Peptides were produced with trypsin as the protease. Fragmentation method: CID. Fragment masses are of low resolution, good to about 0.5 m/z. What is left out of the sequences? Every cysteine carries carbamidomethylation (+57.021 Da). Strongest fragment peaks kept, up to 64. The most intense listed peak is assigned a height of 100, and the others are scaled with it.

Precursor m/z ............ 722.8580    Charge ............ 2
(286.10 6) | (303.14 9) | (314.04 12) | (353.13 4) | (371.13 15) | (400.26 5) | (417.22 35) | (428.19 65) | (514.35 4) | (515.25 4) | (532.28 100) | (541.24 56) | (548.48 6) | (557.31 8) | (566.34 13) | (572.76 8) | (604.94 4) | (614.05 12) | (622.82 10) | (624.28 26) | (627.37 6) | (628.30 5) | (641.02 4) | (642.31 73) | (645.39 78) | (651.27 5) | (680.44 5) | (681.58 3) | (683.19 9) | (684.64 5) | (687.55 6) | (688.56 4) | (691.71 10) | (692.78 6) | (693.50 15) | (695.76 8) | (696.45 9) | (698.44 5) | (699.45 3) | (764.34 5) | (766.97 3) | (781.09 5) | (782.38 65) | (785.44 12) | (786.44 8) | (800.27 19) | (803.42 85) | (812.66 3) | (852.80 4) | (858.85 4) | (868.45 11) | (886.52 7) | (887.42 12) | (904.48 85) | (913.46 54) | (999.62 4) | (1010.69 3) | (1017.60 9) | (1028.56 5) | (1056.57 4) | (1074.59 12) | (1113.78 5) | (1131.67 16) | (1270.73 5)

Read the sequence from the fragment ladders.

Precursor m/z 722.8580 at 2+ works out to 1443.701 Da neutral mass.

y series (read from the C-terminus; start 19.018, water plus a proton):
y2 303.14: +284.12 = possibly F + H, or H + M(+15.99), or K/Q + R
y3 417.22: +114.08 = N
y4 532.28: +115.06 = D
y5 645.39: +113.11 = L/I
y7 803.42: +158.03 = possibly A + S, or G + T
y8 904.48: +101.06 = T
y9 1017.60: +113.12 = L/I
y10 1074.59: +56.99 = G
y11 1131.67: +57.08 = G
How far from the last y ion to MH+? 313.04 = a gap, not read here

The b-ion series, read from the N-terminus, with a start of 1.007 (one proton):
b ion 314.04: +313.03 = a gap, not read here
b ion 371.13: +57.09 = G
b ion 428.19: +57.06 = G
b ion 541.24: +113.05 = L/I
b ion 642.31: +101.07 = T
b ion 800.27: +157.96 = possibly A + S, or G + T
b ion 913.46: +113.19 = L/I
b ion 1028.56: +115.10 = D
b ion 1270.73: +242.17 = possibly E + L/I, or K/Q + N
Gap from the last b ion to MH+ - H2O: 155.97 = R

Joining the ladders at b 1270.73 and y 303.14: 128.15 = K/Q

Putting the steps together: [gap 313.03]GGLT[gap 157.96]LDN(K/Q)R. This is not a full sequence. Each L may be isoleucine.

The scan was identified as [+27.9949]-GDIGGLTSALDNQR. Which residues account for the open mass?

[+27.9949]-GDI accounts for the 313.03 gap (calc. 313.127).
SA accounts for the 157.96 gap (calc. 158.069).
Calculated mass 1443.695 Da; observed 1443.701 Da.

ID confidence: very likely, 90%
Matched peaks:
532.28,y4
904.48,y8
803.42,y7
645.39,y5
642.31,b7
428.19,b5
782.38,b9-H2O
541.24,b6
913.46,b10
417.22,y3
624.28,b7-H2O
800.27,b9
1131.67,y11
371.13,b4
566.34,y11++
785.44,y7-H2O
887.42,y8-NH3
614.05,y12-H2O++
1074.59,y10
314.04,b3
622.82,y12++
303.14,y2
1017.60,y9
557.31,y11-H2O++
886.52,y8-H2O
627.37,y5-H2O
680.44,y13++
1270.73,b13
1028.56,b11
698.44,y6-H2O
1056.57,y10-H2O
515.25,y4-NH3
353.13,b4-H2O
999.62,y9-H2O